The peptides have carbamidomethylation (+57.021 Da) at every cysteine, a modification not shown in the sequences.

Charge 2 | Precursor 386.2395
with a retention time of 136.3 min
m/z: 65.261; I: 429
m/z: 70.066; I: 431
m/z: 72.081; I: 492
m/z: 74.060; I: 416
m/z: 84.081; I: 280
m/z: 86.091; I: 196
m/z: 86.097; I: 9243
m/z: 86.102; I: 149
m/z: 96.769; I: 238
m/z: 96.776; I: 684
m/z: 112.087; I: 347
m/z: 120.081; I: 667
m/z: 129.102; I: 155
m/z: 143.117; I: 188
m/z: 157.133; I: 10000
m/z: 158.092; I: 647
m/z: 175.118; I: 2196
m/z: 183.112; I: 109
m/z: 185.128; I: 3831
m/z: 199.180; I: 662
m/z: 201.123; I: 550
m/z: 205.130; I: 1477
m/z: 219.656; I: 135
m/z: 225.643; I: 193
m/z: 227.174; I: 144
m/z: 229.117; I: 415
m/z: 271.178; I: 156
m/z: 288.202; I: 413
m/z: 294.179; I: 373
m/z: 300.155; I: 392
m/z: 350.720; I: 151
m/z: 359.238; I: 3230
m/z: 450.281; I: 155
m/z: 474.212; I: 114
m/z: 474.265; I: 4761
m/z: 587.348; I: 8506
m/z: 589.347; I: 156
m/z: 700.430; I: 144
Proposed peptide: ALLDAIR (prob. 0.99)
Mods: none; Calculated monoisotopic mass: 770.4650 Da; Explained intensity: 87%; Backbone bonds with an ion: 6 of 6; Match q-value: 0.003; Precursor neutral mass: 770.464 Da
Matched peaks:
m/z: 65.261; I: 429; ann: n/a
m/z: 70.066; I: 431; ann: n/a
m/z: 72.081; I: 492; ann: n/a
m/z: 74.060; I: 416; ann: n/a
m/z: 84.081; I: 280; ann: n/a
m/z: 86.091; I: 196; ann: n/a
m/z: 86.097; I: 9243; ann: immonium L/I
m/z: 86.102; I: 149; ann: n/a
m/z: 96.769; I: 238; ann: n/a
m/z: 96.776; I: 684; ann: n/a
m/z: 112.087; I: 347; ann: immonium R-NH3
m/z: 120.081; I: 667; ann: n/a
m/z: 129.102; I: 155; ann: n/a
m/z: 143.117; I: 188; ann: n/a
m/z: 157.133; I: 10000; ann: a2+
m/z: 158.092; I: 647; ann: y1-NH3+
m/z: 175.118; I: 2196; ann: y1+
m/z: 183.112; I: 109; ann: n/a
m/z: 185.128; I: 3831; ann: b2+
m/z: 199.180; I: 662; ann: LL-CO internal
m/z: 201.123; I: 550; ann: LD-CO internal
m/z: 205.130; I: 1477; ann: n/a
m/z: 219.656; I: 135; ann: n/a
m/z: 225.643; I: 193; ann: n/a
m/z: 227.174; I: 144; ann: LL internal
m/z: 229.117; I: 415; ann: LD internal
m/z: 271.178; I: 156; ann: y2-NH3+
m/z: 288.202; I: 413; ann: y2+
m/z: 294.179; I: 373; ann: y5++
m/z: 300.155; I: 392; ann: LDA internal
m/z: 350.720; I: 151; ann: y6++
m/z: 359.238; I: 3230; ann: y3+
m/z: 450.281; I: 155; ann: n/a
m/z: 474.212; I: 114; ann: n/a
m/z: 474.265; I: 4761; ann: y4+
m/z: 587.348; I: 8506; ann: y5+
m/z: 589.347; I: 156; ann: n/a
m/z: 700.430; I: 144; ann: y6+

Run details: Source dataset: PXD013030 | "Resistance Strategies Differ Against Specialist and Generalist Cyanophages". Experimental condition: organism: Synechococcus; treatment: cyanophage infection. Protease used: trypsin. Mass spectrometer: Q Exactive. Fragmentation method: HCD.